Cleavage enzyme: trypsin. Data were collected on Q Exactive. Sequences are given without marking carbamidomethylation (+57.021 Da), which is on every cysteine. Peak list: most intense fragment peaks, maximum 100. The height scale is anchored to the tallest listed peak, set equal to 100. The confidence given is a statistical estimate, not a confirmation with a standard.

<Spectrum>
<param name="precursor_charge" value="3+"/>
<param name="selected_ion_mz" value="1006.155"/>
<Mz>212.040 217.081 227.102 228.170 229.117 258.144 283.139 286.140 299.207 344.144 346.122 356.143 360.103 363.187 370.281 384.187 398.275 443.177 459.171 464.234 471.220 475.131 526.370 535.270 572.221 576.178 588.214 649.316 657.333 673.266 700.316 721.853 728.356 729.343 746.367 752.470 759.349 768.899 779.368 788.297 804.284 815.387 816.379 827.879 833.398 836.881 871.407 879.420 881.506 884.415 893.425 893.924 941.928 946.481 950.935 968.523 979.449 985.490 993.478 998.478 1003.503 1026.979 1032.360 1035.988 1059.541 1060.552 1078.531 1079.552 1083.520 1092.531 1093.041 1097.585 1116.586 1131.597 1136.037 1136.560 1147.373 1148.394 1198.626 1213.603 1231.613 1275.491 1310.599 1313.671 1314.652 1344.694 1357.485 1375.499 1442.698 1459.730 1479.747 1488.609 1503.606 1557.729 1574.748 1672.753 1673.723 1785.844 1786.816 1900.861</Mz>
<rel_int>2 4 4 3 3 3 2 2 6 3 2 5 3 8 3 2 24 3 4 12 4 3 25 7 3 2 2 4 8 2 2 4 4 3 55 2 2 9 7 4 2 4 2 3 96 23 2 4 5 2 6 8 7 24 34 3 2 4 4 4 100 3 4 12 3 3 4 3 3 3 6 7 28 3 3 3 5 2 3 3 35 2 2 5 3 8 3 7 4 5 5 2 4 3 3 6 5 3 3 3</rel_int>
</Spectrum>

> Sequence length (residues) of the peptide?
28 residues.

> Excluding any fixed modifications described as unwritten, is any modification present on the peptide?
No, none.

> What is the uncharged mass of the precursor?
Computed: 3015.443 Da. Method: (m/z − 1.00728) × 3.

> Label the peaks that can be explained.
217.081 internal ES
227.102 internal PE
228.170 internal VK
229.117 internal DL
258.144 y2-H2O
283.139 internal PNA
286.140 internal DLG
299.207 b3
344.144 internal DDL
346.122 internal EES
356.143 internal PEE
360.103 internal DED
363.187 y3
370.281 a4
384.187 internal PNAT
398.275 b4
443.177 internal PEES
459.171 internal DDLD
464.234 y4
471.220 internal PNATS
475.131 internal DEDD
526.370 b5
535.270 y5
572.221 internal PEESE
649.316 y6
657.333 b12 2+
673.266 internal PEESET
721.853 b13 2+
728.356 y7-H2O
729.343 y7-NH3
746.367 y7
752.470 b7
779.368 b14 2+
815.387 y8-H2O
816.379 y8-NH3
827.879 b15-H2O 2+
833.398 y8
836.881 b15 2+
881.506 b8
884.415 b16-H2O 2+
893.425 b16 2+
893.924 b16 2+ isotope
941.928 b17-H2O 2+
946.481 y9
950.935 b17 2+
985.490 y10-H2O
998.478 b18-H2O 2+
1003.503 y10
1026.979 b19-H2O 2+
1035.988 b19 2+
1083.520 b20-H2O 2+
1092.531 b20 2+
1093.041 b20 2+ isotope
1097.585 b10
1116.586 y11
1136.037 b21 2+
1198.626 b11
1213.603 y12-H2O
1231.613 y12
1344.694 y13
1442.698 b13
1459.730 y14
1557.729 b14
1574.748 y15
1672.753 b15
1785.844 b16
1900.861 b17

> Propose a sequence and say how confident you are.
1. KGIVKPEESETDEDDLDLGISPNATSEK: almost certain

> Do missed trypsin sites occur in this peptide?
1 skipped, after K1.

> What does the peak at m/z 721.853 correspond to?
At m/z 721.853 the ion is b13 2+, which denotes the first 13 residues (KGIVKPEESETDE), charge 2+.